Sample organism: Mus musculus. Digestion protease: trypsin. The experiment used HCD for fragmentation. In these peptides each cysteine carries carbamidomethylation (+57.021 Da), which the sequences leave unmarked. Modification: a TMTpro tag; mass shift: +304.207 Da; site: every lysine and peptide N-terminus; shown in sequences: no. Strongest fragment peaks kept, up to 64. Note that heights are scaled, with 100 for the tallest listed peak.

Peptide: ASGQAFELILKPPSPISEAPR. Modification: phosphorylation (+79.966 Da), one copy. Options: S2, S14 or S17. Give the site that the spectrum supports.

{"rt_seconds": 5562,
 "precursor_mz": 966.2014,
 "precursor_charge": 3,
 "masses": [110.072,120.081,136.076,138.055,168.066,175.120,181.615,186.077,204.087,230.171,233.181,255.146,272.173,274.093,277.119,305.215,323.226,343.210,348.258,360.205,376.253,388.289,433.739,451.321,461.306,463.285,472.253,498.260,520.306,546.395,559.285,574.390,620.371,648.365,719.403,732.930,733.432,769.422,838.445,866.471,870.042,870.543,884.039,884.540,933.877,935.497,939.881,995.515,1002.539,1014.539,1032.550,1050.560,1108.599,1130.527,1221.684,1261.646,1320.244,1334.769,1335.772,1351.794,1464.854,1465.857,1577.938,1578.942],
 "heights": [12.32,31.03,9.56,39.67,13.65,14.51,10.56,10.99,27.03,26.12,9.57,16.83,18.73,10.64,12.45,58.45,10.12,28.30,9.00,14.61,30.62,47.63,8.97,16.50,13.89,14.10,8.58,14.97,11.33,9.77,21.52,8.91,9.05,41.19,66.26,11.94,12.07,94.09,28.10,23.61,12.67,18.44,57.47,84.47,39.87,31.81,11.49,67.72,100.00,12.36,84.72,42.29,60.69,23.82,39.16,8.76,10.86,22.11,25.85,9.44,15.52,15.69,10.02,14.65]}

Site assignment: S14 (ASGQAFELILKPPS[Phospho]PISEAPR). S14 accounts for y5+ at 559.285 and y7+ at 769.422, which S17 cannot do. The ion evidence from b5+ at 719.403, b7+ at 995.515 and b8+ at 1108.599 matches a modified S14 and not a modification on S2.

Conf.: confident
Annotated peaks: 175.120 [y1+], 272.173 [y2+], 343.210 [y3+], 472.253 [y4+], 559.285 [y5+], 769.422 [y7+], 1130.527 [y10+], 376.253 [b1+], 463.285 [b2+], 520.306 [b3+], 648.365 [b4+], 719.403 [b5+], 866.471 [b6+], 995.515 [b7+], 1108.599 [b8+], 1221.684 [b9+], 1334.769 [b10+], 884.039 [b11++], 255.146 [y2-NH3+], 935.497 [y9-H3PO4+], 1032.550 [y10-H3PO4+], 1464.854 [y11-H3PO4+], 732.930 [y11-H3PO4++], 1577.938 [y12-H3PO4+], 348.258 [a1+], 620.371 [a4+], 277.119 [int. FE], 498.260 [int. PISEA], 546.395 [int. LK], 120.081 [Imm-F], 305.215 [whole tag], 733.432 [y11-H3PO4++ isotope], 884.540 [b11++ isotope], 1335.772 [b10+ isotope], 1465.857 [y11-H3PO4+ isotope], 1578.942 [y12-H3PO4+ isotope]